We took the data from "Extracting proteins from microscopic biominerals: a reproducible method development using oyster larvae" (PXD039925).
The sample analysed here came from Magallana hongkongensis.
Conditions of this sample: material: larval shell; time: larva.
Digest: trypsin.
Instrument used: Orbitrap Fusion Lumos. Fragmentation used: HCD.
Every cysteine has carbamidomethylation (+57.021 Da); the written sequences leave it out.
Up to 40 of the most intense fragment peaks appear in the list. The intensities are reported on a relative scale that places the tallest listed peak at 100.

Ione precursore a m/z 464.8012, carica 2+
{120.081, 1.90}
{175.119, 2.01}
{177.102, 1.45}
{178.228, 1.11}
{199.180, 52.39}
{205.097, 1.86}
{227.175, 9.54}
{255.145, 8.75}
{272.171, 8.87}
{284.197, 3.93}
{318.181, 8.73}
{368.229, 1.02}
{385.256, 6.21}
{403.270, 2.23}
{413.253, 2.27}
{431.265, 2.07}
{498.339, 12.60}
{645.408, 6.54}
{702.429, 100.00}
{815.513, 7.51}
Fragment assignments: immonium F at 120.081; y1 at 175.119; int(GF-CO) at 177.102; a2 at 199.180; int(GF) at 205.097; b2 at 227.175; y2-NH3 at 255.145; y2 at 272.171; b3 at 284.197; int(IGF) at 318.181; y3-NH3 at 368.229; y3 at 385.256; a4 at 403.270; b4-H2O at 413.253; b4 at 431.265; y4 at 498.339; y5 at 645.408; y6 at 702.429; y7 at 815.513
Best hit: LIGFLIPR
Posterior probability: 0.99
Calculated monoisotopic mass: 927.5906 Da; Precursor mass error: -2.9 ppm; Intensity explained: 100%; Bond coverage: 7 of 7; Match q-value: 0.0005; Residues whose order the peaks leave open: none